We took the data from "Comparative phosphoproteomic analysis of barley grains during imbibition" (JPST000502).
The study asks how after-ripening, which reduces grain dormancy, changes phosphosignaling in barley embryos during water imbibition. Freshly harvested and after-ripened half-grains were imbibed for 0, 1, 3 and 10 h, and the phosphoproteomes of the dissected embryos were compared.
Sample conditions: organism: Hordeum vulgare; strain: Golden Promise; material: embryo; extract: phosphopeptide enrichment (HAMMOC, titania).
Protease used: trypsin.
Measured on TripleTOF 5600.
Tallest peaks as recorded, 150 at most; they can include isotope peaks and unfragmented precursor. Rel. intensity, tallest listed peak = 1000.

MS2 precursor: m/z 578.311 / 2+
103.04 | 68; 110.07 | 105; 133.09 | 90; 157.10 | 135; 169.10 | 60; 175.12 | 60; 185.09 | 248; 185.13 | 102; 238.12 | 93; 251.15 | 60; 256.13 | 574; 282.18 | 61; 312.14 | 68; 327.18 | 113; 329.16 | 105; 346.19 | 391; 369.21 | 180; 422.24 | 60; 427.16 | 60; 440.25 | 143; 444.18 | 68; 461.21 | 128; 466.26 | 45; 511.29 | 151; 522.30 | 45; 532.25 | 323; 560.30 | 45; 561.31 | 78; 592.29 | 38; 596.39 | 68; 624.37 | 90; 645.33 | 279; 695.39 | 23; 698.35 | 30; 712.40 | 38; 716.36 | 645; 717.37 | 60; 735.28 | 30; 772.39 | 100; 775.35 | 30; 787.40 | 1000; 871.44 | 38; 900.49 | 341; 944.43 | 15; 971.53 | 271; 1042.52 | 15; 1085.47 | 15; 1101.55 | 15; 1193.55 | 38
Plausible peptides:
1. SPALAALADGNR | 0.99
Elemental formula: C48H82N16O17 | Matched intensity: 81% | Residues the ladder does not order: S1-P2, G10-N11
Labelled peaks:
157.10  a2
169.10  int(PA)
175.12  y1
185.09  b2
185.13  int(AL)
238.12  b3-H2O
256.13  b3
282.18  int(PAL)
329.16  y3-NH3
346.19  y3
369.21  b4
422.24  b5-H2O
440.25  b5
444.18  y4-NH3
461.21  y4
511.29  b6
532.25  y5
624.37  b7
645.33  y6
698.35  y7-H2O
716.36  y7
787.40  y8
900.49  y9
971.53  y10